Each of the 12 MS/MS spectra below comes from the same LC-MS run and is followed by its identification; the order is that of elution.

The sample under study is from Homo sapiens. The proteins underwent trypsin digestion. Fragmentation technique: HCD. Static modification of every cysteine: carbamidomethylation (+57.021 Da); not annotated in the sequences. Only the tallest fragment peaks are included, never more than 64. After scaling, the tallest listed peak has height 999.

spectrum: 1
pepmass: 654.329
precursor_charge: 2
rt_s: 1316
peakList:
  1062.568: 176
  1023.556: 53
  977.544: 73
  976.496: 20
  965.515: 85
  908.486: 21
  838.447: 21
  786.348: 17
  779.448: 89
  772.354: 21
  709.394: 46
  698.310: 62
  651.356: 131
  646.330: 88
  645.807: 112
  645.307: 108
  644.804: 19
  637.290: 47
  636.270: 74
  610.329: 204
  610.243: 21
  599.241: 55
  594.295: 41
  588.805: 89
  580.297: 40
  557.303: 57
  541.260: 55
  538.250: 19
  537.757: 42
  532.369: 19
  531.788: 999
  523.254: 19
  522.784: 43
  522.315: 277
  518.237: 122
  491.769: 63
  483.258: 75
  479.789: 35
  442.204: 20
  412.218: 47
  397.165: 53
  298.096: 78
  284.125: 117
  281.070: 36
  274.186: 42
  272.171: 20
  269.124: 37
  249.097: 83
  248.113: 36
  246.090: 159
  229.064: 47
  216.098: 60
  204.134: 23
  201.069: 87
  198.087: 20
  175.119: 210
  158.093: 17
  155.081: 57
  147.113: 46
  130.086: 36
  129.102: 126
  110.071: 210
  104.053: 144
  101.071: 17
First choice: MNPGEKEPIHR [0.99]
Annotation: 104.053 [imm. M], 110.071 [imm. H], 155.081 [internal PG], 158.093 [y1-NH3], 175.119 [y1], 229.064 [b2-NH3], 246.090 [b2], 269.124 [internal NPG], 284.125 [internal PGE], 412.218 [internal PGEK], 442.204 [b8++], 483.258 [y8++], 522.315 [y4], 522.784 [y9-H2O++], 531.788 [y9++], 541.260 [internal PGEKE], 580.297 [y10-NH3++], 588.805 [y10++], 651.356 [y5], 779.448 [y6], 786.348 [b7], 908.486 [y7], 965.515 [y8], 1062.568 [y9]

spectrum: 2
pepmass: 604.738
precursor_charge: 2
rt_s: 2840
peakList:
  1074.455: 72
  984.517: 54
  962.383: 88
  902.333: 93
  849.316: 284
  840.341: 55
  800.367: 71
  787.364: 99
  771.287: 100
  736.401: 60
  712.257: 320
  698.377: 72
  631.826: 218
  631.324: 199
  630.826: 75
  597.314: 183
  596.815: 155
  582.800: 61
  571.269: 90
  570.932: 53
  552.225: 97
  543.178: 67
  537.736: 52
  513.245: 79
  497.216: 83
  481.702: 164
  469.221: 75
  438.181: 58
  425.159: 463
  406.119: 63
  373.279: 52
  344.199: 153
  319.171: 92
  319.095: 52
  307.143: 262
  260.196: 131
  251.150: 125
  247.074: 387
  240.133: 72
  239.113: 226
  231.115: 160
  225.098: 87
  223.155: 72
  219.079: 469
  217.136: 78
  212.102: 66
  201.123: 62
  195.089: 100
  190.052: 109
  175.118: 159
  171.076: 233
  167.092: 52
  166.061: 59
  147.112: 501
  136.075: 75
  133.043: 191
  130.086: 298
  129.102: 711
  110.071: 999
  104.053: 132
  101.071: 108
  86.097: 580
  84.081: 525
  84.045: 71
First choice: DMLHCNMCK [0.99]
Annotation: 84.081 [imm. K-NH3], 86.097 [imm. L/I], 104.053 [imm. M], 110.071 [imm. H], 129.102 [y1-H2O], 130.086 [y1-NH3], 133.043 [imm. C(cam)], 147.112 [y1], 219.079 [a2], 223.155 [internal LH-CO], 247.074 [b2], 251.150 [internal LH], 307.143 [y2], 406.119 [internal CNM], 425.159 [y6++], 438.181 [y3], 469.221 [a4], 481.702 [y7++], 497.216 [b4], 543.178 [internal HCNM], 552.225 [y4], 712.257 [y5], 771.287 [b6], 849.316 [y6], 902.333 [b7], 962.383 [y7]

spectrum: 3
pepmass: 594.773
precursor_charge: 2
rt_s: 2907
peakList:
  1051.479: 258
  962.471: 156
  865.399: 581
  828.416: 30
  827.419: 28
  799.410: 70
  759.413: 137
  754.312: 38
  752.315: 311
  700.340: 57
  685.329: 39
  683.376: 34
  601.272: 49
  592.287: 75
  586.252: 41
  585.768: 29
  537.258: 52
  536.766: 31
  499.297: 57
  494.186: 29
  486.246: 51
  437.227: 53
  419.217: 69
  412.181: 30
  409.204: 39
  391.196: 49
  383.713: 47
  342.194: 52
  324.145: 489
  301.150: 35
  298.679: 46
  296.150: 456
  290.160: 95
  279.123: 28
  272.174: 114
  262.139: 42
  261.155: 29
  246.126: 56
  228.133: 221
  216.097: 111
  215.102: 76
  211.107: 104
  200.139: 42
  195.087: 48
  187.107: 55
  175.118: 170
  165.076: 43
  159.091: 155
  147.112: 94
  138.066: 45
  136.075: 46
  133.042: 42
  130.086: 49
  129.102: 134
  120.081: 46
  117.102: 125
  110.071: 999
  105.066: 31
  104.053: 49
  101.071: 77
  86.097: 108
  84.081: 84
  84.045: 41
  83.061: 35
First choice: HWICSACVR [0.99]
Annotation: 86.097 [imm. L/I], 110.071 [imm. H], 133.042 [imm. C(cam)], 159.091 [imm. W], 175.118 [y1], 296.150 [a2], 324.145 [b2], 419.217 [b3-H2O], 437.227 [b3], 585.768 [precursor-H2O++], 592.287 [y5], 752.315 [y6], 865.399 [y7], 1051.479 [y8]
Likely co-fragmented peptide: VQYVVDHAMK, 2+, precursor 595.31. Ions: 147.112 [y1], 228.133 [b2], 391.196 [b3], 486.246 [y4], 601.272 [y5], 700.340 [y6], 799.410 [y7], 962.471 [y8]

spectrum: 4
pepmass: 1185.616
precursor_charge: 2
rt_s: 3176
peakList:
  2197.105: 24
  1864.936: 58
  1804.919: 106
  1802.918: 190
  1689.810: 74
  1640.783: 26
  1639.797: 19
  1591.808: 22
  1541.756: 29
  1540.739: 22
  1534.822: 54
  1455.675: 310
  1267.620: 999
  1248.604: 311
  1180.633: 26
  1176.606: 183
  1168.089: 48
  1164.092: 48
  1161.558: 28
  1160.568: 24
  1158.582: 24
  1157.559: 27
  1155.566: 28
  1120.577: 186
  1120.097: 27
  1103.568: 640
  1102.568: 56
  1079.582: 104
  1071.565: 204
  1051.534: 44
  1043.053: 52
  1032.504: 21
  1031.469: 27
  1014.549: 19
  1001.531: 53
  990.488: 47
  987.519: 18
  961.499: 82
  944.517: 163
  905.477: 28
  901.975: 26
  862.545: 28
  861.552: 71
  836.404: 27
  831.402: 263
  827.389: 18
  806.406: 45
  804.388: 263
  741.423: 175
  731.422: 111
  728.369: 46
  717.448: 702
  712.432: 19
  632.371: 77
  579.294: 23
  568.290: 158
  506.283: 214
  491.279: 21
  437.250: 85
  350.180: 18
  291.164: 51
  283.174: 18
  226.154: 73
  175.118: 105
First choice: MPGGPKPGGGPGLSTPGGHPKPPHR [0.99]
Annotation: 175.118 [y1], 283.174 [internal GPK], 437.250 [internal PGGPK], 506.283 [y4], 568.290 [b6], 731.422 [y6], 836.404 [b10], 901.975 [y19++], 990.488 [b12], 1014.549 [y21++], 1043.053 [y22++], 1071.565 [y23++], 1079.582 [y10], 1103.568 [b13], 1120.097 [y24++], 1176.606 [precursor-H2O++], 1180.633 [y11], 1534.822 [y15], 1639.797 [b19], 1802.918 [y19], 1864.936 [b21]

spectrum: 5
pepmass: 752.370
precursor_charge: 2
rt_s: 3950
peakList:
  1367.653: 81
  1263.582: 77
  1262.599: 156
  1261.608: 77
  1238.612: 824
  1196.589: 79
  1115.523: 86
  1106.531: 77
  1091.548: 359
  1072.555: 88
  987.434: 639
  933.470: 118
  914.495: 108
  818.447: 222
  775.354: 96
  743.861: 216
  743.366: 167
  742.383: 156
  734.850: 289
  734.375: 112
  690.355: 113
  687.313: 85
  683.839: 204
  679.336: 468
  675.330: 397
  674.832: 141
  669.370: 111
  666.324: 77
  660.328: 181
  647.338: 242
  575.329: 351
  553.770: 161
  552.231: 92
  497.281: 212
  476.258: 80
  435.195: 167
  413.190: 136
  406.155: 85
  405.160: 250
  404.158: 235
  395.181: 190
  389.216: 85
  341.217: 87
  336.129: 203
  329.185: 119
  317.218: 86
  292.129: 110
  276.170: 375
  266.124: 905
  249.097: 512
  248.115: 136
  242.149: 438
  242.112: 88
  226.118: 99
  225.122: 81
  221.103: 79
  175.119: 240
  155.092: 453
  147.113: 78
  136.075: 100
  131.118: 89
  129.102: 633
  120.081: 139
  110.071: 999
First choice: HQFGTDKDVFGPR [0.99]
Annotation: 110.071 [imm. H], 120.081 [imm. F], 175.119 [y1], 248.115 [b2-H2O], 249.097 [b2-NH3], 266.124 [b2], 395.181 [b3-H2O], 413.190 [b3], 476.258 [y4], 575.329 [y5], 674.832 [y12-H2O++], 675.330 [y12-NH3++], 683.839 [y12++], 690.355 [y6], 743.366 [precursor-H2O++], 743.861 [precursor-NH3++], 818.447 [y7], 933.470 [y8], 1091.548 [y10], 1238.612 [y11]

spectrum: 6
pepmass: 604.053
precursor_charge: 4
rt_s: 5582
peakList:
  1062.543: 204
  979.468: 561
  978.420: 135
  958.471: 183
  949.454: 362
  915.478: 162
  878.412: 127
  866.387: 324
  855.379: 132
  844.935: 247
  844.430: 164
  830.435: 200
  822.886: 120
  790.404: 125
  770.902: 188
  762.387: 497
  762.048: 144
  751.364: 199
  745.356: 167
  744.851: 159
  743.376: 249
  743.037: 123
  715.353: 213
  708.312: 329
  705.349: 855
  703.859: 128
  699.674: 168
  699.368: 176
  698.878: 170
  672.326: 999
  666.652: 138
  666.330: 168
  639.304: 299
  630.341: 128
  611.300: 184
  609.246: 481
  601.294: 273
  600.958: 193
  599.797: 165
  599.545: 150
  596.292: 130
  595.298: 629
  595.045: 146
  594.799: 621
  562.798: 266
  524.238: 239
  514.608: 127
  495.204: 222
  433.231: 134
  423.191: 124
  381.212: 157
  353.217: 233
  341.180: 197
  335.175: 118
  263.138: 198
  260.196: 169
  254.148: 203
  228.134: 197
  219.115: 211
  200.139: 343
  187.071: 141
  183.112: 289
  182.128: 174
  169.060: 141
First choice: EGIVVDRPTRPGHGSFVNCGMK [0.99]
Annotation: 169.060 [b2-H2O], 187.071 [b2], 335.175 [y3], 381.212 [b4-H2O], 495.204 [y4], 599.545 [precursor-H2O++++], 599.797 [precursor-NH3++++], 600.958 [y16+++], 601.294 [y16+++ isotope], 609.246 [y5], 630.341 [b12-H2O++], 639.304 [y17+++], 672.326 [y18+++], 698.878 [b13-H2O++], 699.368 [b13-NH3++], 705.349 [y19+++], 708.312 [y6], 743.037 [y20+++], 743.376 [y20+++ isotope], 762.048 [y21+++], 770.902 [b15-H2O++], 822.886 [y15++], 844.430 [b16-H2O++], 844.935 [b16-NH3++], 855.379 [y7], 949.454 [y17-H2O++]

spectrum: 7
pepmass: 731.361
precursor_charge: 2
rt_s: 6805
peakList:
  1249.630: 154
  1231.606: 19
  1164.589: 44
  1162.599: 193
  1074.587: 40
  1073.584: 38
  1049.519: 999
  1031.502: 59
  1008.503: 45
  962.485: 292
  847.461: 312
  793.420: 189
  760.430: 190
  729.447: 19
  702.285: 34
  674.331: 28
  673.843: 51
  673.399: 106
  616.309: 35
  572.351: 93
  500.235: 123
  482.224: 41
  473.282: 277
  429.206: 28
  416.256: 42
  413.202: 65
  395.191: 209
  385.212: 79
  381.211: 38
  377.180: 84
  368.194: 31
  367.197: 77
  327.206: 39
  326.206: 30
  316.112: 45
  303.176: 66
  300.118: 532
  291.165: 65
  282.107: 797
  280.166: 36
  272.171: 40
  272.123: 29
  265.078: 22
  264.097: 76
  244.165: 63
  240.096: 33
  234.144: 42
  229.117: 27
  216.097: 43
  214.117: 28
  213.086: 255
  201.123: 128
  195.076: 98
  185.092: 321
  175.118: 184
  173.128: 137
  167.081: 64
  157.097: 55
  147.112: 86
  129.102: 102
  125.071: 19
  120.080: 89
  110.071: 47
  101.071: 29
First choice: DPSLSDSSTVGLQR [0.99]
Annotation: 101.071 [imm. Q], 129.102 [internal VG-CO], 157.097 [internal VG], 173.128 [internal SL-CO], 175.118 [y1], 185.092 [a2], 195.076 [b2-H2O], 201.123 [internal SL], 213.086 [b2], 272.123 [a3], 282.107 [b3-H2O], 300.118 [b3], 303.176 [y2], 395.191 [b4-H2O], 413.202 [b4], 416.256 [y3], 473.282 [y4], 482.224 [b5-H2O], 500.235 [b5], 572.351 [y5], 616.309 [y12-H2O++], 673.399 [y6], 673.843 [y13++], 702.285 [b7], 760.430 [y7], 847.461 [y8], 962.485 [y9], 1031.502 [y10-H2O], 1049.519 [y10], 1162.599 [y11], 1249.630 [y12]

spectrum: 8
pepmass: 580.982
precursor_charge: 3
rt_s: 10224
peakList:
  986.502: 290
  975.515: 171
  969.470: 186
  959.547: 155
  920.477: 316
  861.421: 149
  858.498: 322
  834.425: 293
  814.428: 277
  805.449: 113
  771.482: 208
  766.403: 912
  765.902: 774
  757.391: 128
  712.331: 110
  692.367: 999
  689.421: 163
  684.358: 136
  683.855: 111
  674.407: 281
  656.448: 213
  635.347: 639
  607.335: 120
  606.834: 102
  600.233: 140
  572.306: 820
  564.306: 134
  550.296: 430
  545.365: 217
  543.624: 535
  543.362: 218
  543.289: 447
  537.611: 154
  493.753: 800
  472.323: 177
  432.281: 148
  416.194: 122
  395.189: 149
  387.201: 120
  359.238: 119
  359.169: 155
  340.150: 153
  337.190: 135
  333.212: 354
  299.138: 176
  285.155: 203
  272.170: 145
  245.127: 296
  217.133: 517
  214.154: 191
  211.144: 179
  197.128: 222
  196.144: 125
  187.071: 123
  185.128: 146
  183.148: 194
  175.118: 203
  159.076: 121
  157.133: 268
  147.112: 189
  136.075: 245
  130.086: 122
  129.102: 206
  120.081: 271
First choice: LPFNGIIPSESASRPR [0.99]
Annotation: 120.081 [imm. F], 175.118 [y1], 183.148 [a2], 211.144 [b2], 272.170 [y2], 285.155 [internal NGI], 337.190 [y6++], 359.169 [internal PFN], 416.194 [internal PFNG], 493.753 [y9++], 543.289 [y15+++], 543.624 [y15+++ isotope], 550.296 [y10++], 606.834 [y11++], 607.335 [y11++ isotope], 635.347 [y12++], 683.855 [y13-NH3++], 684.358 [y13-NH3++ isotope], 692.367 [y13++], 757.391 [y14-NH3++], 765.902 [y14++], 766.403 [y14++ isotope], 814.428 [y15++], 969.470 [y9-NH3], 986.502 [y9]

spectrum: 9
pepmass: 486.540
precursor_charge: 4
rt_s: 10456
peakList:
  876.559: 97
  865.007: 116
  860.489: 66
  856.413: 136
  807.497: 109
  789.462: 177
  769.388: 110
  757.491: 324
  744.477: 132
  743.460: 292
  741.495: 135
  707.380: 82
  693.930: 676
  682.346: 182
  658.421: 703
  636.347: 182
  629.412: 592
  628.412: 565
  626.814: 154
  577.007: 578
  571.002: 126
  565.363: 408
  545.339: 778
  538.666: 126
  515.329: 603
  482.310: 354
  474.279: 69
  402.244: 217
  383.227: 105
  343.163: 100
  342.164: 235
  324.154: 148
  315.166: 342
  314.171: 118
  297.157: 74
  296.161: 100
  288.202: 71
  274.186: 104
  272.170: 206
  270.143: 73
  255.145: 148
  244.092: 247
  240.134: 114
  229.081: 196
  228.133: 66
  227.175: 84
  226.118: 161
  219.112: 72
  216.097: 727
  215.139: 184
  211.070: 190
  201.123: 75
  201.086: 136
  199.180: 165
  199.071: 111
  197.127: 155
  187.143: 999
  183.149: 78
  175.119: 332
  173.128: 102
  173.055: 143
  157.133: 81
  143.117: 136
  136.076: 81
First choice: TLN(+0.98)GAVEKPRPLALPLPR [0.99]
Annotation: 175.119 [y1], 187.143 [a2], 197.127 [b2-H2O], 215.139 [b2], 228.133 [internal GAV], 244.092 [internal N(+0.98)GA], 255.145 [y2-NH3], 272.170 [y2], 343.163 [internal N(+0.98)GAV], 482.310 [y4], 538.666 [y15+++], 565.363 [y10++], 577.007 [y16+++], 629.412 [y11++], 693.930 [y12++], 743.460 [y13++], 807.497 [y15++], 865.007 [y16++], 876.559 [y8]

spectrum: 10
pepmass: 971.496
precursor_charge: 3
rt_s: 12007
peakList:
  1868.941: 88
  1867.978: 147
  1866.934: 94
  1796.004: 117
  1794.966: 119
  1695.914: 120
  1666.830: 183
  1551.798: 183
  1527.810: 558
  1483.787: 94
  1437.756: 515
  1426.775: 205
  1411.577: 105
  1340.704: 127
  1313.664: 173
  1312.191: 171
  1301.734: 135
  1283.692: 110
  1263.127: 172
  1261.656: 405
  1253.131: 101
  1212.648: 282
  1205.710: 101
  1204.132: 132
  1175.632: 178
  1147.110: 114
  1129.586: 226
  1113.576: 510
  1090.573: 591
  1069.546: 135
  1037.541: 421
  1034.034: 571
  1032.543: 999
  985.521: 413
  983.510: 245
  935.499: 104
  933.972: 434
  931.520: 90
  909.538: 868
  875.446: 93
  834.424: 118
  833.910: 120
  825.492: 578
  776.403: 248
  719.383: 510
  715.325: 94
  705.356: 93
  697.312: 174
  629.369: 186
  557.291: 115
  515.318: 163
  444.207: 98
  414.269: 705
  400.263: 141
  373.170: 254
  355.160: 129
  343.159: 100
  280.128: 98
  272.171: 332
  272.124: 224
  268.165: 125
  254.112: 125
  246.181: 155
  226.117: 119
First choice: TSTTN(+0.98)GGILTVSIDNPGAVQCPVTQKPR [0.99]
Annotation: 226.117 [internal PGA], 272.124 [b3-H2O], 272.171 [y2], 343.159 [internal IDN], 373.170 [b4-H2O], 400.263 [y3], 557.291 [y9++], 629.369 [y5], 715.325 [b8-H2O], 719.383 [y13++], 776.403 [y14++], 825.492 [y7], 833.910 [y15++], 933.972 [y17++], 983.510 [y18++], 985.521 [y8], 1034.034 [y19++], 1090.573 [y20++], 1113.576 [y9], 1147.110 [y21++], 1175.632 [y22++], 1204.132 [y23++], 1212.648 [y10], 1253.131 [y24-NH3++], 1261.656 [y24++], 1283.692 [y11], 1312.191 [y25++], 1340.704 [y12], 1437.756 [y13], 1551.798 [y14], 1666.830 [y15], 1866.934 [y17]

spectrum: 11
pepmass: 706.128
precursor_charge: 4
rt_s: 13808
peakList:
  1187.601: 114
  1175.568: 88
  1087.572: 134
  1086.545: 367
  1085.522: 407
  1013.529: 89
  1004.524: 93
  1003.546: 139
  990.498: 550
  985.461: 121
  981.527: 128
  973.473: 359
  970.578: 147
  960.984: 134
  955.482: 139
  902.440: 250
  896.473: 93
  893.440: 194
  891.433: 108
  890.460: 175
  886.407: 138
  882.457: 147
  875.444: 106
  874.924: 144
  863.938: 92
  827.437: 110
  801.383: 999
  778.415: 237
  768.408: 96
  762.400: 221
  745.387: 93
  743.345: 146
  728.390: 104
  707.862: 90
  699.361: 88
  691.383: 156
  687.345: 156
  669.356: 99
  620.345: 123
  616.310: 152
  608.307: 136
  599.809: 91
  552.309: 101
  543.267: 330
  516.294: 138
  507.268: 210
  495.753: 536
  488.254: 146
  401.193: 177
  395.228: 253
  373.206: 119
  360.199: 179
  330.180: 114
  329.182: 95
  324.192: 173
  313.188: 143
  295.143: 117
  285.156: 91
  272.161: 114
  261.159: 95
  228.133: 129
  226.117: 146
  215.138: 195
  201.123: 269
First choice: LAQPVSGTQVVQGQIQTLATNAQQGQR [0.90]
Annotation: 285.156 [internal VQG], 313.188 [b3], 329.182 [internal TQV], 360.199 [y3], 401.193 [y7++], 488.254 [y4], 616.310 [y5], 687.345 [y6], 801.383 [y7], 882.457 [b9], 902.440 [y8], 973.473 [y9], 981.527 [b10], 1086.545 [y10], 1187.601 [y11]

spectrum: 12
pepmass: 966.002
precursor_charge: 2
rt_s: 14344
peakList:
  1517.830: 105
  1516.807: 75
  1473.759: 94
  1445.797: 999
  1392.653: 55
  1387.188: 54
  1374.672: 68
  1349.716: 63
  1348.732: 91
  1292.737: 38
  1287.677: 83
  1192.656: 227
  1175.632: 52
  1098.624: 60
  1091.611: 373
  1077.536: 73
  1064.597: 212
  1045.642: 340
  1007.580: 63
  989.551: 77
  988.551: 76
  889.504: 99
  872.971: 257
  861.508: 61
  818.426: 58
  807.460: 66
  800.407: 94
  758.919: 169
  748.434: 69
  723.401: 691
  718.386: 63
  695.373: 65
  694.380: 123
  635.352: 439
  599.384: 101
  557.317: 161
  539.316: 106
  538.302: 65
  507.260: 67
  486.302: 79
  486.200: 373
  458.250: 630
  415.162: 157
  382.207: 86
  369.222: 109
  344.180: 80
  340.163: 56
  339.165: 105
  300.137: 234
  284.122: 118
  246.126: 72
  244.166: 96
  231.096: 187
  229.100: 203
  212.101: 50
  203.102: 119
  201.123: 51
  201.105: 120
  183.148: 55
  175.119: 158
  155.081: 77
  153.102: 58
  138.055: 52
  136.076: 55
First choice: ADPMAPGVQGSLLHVPWR [0.99]
Annotation: 155.081 [internal PG], 175.119 [y1], 201.105 [internal PM-CO], 201.123 [internal SL], 229.100 [internal PM], 284.122 [b3], 300.137 [internal PMA], 382.207 [internal PGVQ], 415.162 [b4], 458.250 [y3], 486.200 [b5], 557.317 [y4], 694.380 [y5], 723.401 [y13++], 758.919 [y14++], 807.460 [y6], 872.971 [y16++], 1007.580 [y8], 1064.597 [y9], 1175.632 [y10-NH3], 1192.656 [y10], 1348.732 [y12], 1374.672 [b14], 1445.797 [y13], 1473.759 [b15]